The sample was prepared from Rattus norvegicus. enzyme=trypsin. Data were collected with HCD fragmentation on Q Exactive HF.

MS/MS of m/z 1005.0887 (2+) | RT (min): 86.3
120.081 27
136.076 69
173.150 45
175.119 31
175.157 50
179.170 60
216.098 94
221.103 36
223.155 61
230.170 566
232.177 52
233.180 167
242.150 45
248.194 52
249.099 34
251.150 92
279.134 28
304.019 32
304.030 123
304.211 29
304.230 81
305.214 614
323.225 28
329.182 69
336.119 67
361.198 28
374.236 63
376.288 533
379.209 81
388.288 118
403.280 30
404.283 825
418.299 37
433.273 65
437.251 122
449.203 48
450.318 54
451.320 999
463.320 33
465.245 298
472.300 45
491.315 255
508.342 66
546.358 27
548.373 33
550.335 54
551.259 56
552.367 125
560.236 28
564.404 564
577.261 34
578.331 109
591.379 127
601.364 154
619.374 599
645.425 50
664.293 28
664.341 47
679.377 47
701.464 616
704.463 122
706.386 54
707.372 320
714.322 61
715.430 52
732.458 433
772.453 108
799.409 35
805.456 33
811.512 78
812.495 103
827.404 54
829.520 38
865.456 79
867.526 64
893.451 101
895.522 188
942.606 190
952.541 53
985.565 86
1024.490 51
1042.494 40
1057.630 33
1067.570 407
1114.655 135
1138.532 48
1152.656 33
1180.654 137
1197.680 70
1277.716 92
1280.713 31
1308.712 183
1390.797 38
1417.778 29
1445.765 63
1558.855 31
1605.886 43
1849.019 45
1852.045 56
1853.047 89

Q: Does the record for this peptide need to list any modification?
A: Yes. Present: a TMTpro tag on the N-terminus and a TMTpro tag on K12.

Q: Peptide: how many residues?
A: 12 amino acid residues.

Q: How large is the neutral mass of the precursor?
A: By the relation M = (m/z − 1.00728) × 2, M is 2008.163 Da.

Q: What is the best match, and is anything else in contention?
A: [+304.2071]-VSQLYGDLQHLK[+304.2071] (very high)

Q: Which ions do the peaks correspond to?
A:
136.076,immonium Y
216.098,int SQ
223.155,int HL-CO
242.150,int QL
251.150,int HL
305.214,whole tag
329.182,int SQL
336.119,int YGD
376.288,a1
379.209,int LQH
404.283,b1
449.203,int LYGD
451.320,y1
463.320,a2
491.315,b2
564.404,y2
591.379,a3
601.364,b3-H2O
619.374,b3
701.464,y3
704.463,a4
715.430,b4-NH3
732.458,b4
811.512,y4-H2O
812.495,y4-NH3
829.520,y4
867.526,a5
895.522,b5
942.606,y5
952.541,b6
1057.630,y6
1067.570,b7
1114.655,y7
1152.656,a8
1180.654,b8
1277.716,y8
1280.713,a9
1308.712,b9
1390.797,y9
1417.778,a10
1445.765,b10
1558.855,b11
1605.886,y11
Looks chimeric with: [+304.2071]-C[+57.0215]IEWMGGVGYTK[+304.2071]/2 at m/z 1005.03, with y2 552.367, b2 578.331, b3 707.372, y4 772.453, b4 893.451, y7 985.565, b5 1024.490, b7 1138.532